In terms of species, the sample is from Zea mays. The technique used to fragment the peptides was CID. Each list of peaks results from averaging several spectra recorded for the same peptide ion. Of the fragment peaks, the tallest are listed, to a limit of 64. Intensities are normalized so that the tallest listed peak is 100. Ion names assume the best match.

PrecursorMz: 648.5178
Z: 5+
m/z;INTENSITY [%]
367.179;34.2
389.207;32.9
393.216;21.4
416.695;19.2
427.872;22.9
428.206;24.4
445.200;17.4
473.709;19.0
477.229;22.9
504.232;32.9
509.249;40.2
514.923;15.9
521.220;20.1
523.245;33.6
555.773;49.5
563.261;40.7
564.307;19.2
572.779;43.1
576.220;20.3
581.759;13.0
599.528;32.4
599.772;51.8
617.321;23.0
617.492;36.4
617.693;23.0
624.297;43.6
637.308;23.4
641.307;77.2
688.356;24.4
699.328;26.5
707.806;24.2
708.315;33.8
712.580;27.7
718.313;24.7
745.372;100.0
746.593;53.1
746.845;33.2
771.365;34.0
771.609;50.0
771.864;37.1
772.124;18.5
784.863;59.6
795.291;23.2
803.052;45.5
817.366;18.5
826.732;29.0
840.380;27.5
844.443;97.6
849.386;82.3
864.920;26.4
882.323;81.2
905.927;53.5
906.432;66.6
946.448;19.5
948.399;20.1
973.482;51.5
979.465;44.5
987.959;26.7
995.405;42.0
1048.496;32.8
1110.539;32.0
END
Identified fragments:
745.37 y7
844.44 y8
849.39 y15²⁺
641.31 b13²⁺
906.43 y16²⁺ iso1
784.86 y14²⁺
905.93 y16²⁺
973.48 y9
555.77 y10²⁺
803.05 y22³⁺
979.47 y17²⁺
624.30 b6
572.78 b12²⁺
771.86 b15²⁺ iso1
771.37 b15²⁺
523.25 b11²⁺
389.21 y3
504.23 y4
1110.54 y10
826.73 y23³⁺
840.38 y15-H2O²⁺
428.21 b13³⁺ iso1
688.36 y6
617.32 y5
427.87 b13³⁺
393.22 b4
416.70 b8²⁺
473.71 b10²⁺
445.20 b9²⁺
Top candidate: GVVHAC(+57.02)HAGGVVHFLEGYTHHEVGAIDVDR (0.99)
Modified residues: carbamidomethylation on C6; Elemental formula: C142H212N44O42S; Order taken from the database: G1-H4, A5-C6, G17-H20, V28-R30